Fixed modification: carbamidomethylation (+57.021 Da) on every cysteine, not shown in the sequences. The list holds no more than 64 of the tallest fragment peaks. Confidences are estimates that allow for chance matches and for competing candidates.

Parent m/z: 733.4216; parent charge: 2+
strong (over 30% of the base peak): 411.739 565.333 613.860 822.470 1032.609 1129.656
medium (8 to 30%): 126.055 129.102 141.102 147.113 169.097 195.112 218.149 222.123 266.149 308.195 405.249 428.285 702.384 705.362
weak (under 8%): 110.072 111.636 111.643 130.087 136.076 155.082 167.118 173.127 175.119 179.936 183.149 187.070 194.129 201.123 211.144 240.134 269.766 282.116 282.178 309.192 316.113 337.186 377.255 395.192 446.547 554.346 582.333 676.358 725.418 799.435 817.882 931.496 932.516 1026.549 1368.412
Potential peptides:
* APAPPPLPPAEPLAK, probability 0.99
Modifications: none
Precursor mass error: -3.7 ppm
Cleavages seen: 9 of 14
Source protein: Histone-lysine N-methyltransferase SETD1B (SETD1B, Q9UPS6)
Protein's organism: Homo sapiens
Order taken from the database: A1-P2, P6-L7, P9-E11, P12-L13
Fragment matches:
  147.11 y1 +K
  218.15 y2 +A
  428.29 y4 +PL
  725.42 y7 +PAE
  822.47 y8 +P
  411.74 y8++
  1032.61 y10 +PL
  1129.66 y11 +P
  565.33 y11++
  613.86 y12++ +P
  169.10 b2 +AP
  240.13 b3 +A
  337.19 b4 +P
  129.10 y1-H2O
  130.09 y1-NH3
  201.12 y2-NH3
  222.12 b3-H2O
  141.10 a2
  309.19 a4
  167.12 internal PP-CO
  183.15 internal PL-CO
  195.11 internal PP
  211.14 internal PL
  266.15 internal PAP
  282.18 internal PLA
  308.20 internal PPL
  395.19 internal PPAE
  405.25 internal PPPL

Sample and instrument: Organism(s): Homo sapiens. Protease: trypsin. The data were collected using HCD fragmentation.